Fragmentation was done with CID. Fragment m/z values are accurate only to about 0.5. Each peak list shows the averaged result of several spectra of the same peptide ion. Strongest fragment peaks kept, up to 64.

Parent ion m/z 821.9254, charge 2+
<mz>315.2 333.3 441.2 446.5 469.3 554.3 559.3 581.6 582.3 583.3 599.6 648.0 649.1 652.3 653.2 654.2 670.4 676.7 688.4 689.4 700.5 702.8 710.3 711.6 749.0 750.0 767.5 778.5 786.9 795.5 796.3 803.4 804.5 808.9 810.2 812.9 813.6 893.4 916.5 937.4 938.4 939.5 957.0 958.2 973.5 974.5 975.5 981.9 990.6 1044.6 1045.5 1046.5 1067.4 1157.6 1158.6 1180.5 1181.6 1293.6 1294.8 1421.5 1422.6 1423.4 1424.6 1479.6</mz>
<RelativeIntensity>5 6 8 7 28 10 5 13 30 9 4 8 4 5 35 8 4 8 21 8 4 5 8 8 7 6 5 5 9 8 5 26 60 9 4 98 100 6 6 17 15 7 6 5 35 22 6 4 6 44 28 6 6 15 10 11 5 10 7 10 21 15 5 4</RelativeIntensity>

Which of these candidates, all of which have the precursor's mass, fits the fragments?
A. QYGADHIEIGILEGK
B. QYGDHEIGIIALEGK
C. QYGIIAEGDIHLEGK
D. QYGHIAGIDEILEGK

D, i.e. QYGHIAGIDEILEGK. The b and y ion matches total 8 for A, 7 for B, 9 for C and 15 for D.

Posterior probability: 99%
Fragment assignments: 315.2 = y3-H2O, 333.3 = y3, 469.3 = b4-NH3 or b9-H2O^2, 559.3 = y5, 582.3 = b5-NH3, 583.3 = b5-NH3 13C, 648.0 = y12^2, 652.3 = b6-H2O, 653.2 = b6-NH3, 654.2 = b6-NH3 13C, 688.4 = y6, 689.4 = y6 13C, 710.3 = b7-NH3, 803.4 = y7, 812.9 = precursor-H2O^2, 916.5 = y8, 937.4 = b9-H2O, 973.5 = y9, 974.5 = y9 13C, 1044.6 = y10, 1045.5 = y10 13C, 1067.4 = b10-NH3, 1157.6 = y11, 1158.6 = y11 13C, 1180.5 = b11-NH3, 1181.6 = b11-NH3 13C, 1293.6 = b12-NH3, 1422.6 = b13-NH3, 1423.4 = b13-NH3 13C, 1479.6 = b14-NH3